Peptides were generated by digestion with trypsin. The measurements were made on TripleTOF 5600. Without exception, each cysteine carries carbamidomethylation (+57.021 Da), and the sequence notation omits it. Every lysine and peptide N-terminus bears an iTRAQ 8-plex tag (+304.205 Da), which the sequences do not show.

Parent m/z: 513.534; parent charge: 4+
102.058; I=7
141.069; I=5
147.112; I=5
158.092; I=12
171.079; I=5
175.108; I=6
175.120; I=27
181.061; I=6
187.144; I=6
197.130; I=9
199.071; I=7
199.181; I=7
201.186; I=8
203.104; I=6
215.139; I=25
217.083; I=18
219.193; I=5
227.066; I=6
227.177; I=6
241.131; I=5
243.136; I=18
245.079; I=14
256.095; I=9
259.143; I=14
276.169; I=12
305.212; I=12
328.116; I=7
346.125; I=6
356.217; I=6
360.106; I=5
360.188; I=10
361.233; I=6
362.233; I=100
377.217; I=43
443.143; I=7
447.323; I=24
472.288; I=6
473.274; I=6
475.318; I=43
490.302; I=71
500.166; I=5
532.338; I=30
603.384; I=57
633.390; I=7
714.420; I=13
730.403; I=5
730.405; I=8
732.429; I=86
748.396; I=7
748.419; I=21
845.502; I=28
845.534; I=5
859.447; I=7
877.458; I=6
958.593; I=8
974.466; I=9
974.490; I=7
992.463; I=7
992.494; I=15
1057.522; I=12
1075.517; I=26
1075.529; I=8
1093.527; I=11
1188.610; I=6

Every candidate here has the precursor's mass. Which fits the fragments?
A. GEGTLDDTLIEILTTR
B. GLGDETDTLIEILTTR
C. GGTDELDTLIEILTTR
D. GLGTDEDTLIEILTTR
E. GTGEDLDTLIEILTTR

GLGTDEDTLIEILTTR, option D.

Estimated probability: 0.99
What each peak is:
ion	m/z
b1	362.233
y6	732.429
y4	490.302
y5	603.384
b2	475.318
y3	377.217
b3	532.338
y7	845.502
y1	175.120
b8-H2O	1075.517
internal-TL	215.139
a2	447.323
b5	748.419
internal-IE	243.136
internal-TD	217.083
b7	992.494
internal-DE	245.079
y2-NH3	259.143
y6-H2O	714.420
intact tag	305.212
y1-NH3	158.092
y2	276.169
b8	1093.527
y3-NH3	360.188
b7-H2O	974.466
internal-TL-H2O	197.130
y8	958.593
b6-H2O	859.447
internal-LI-CO	199.181
b4	633.390
internal-TD-H2O	199.071
internal-TDE-H2O	328.116
internal-LIE	356.217
y4-H2O	472.288
internal-TT	203.104
internal-LI	227.177
b6	877.458
b9-H2O	1188.610
internal-TT-CO	175.108
internal-TDE	346.125
internal-DE-H2O	227.066
internal-TL-CO	187.144
y4-NH3	473.274
internal-DED	360.106
b5-H2O	730.403